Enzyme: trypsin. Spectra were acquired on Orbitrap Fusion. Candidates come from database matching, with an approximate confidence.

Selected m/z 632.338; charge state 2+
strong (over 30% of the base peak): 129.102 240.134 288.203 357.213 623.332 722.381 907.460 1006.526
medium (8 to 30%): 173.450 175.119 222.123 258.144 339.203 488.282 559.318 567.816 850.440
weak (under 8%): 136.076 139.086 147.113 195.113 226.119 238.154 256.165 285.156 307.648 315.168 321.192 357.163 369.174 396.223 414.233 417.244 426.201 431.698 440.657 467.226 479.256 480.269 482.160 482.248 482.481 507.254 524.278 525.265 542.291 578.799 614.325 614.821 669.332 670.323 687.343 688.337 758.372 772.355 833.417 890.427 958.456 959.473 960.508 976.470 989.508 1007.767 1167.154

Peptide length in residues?
11 residues in total.

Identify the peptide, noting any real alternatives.
1) EKVGQYAAEIR - high

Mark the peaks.
immonium Y 136.076; y1 175.119; b2-H2O 240.134; b2 258.144; internal-VGQ 285.156; y2 288.203; b3-H2O 339.203; b3 357.213; b4-H2O 396.223; b4 414.233; y3 417.244; y4 488.282; b5-H2O 524.278; b5-NH3 525.265; b5 542.291; y5 559.318; y10(2+) 567.816; p-H2O(2+) 623.332; b6-H2O 687.343; y6 722.381; y7-NH3 833.417; y7 850.440; y8-NH3 890.427; y8 907.460; b9-H2O 958.456; b9 976.470; y9-NH3 989.508; y9 1006.526